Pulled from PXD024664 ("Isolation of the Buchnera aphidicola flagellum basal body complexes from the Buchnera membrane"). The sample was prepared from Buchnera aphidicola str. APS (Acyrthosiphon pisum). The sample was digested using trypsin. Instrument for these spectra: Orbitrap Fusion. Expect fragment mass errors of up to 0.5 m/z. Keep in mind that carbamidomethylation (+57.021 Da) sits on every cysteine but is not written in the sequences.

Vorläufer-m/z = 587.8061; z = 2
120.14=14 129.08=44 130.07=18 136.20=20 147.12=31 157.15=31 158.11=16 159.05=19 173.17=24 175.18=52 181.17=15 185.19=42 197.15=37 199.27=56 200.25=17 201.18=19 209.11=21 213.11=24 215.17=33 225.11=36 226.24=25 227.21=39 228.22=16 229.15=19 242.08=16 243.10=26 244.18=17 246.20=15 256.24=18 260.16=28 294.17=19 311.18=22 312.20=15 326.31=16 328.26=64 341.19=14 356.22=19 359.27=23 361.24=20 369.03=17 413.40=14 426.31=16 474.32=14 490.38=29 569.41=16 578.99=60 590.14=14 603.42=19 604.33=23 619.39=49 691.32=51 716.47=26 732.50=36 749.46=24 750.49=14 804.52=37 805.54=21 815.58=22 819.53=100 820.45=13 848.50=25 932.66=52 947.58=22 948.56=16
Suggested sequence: none found